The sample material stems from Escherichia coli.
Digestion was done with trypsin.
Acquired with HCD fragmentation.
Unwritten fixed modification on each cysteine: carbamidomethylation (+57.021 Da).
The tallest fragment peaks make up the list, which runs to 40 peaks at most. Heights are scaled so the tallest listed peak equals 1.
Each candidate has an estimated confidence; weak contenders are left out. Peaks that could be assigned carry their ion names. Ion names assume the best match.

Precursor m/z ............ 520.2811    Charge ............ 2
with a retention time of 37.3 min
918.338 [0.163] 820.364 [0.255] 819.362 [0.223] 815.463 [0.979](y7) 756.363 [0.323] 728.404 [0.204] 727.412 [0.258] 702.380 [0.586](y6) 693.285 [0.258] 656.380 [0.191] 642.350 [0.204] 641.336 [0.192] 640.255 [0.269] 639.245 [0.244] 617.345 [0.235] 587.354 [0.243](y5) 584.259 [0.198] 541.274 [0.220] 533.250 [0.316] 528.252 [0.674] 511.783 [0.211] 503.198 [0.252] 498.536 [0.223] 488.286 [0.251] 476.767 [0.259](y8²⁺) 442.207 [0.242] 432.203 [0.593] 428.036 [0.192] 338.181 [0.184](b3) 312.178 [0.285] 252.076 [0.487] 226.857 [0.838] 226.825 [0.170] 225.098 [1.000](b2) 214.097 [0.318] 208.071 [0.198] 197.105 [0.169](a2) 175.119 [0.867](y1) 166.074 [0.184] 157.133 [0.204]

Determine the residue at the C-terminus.
Arginine, symbol R.

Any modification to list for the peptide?
No reportable modification.

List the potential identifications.
* SHLDEVIAR (confidence 99%)

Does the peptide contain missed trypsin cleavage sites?
None.

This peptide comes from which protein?
Uncharacterized protein YdcY (ydcY, P64457), residues 2 to 10.

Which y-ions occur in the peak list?
y1, y5, y6, y7 and y8.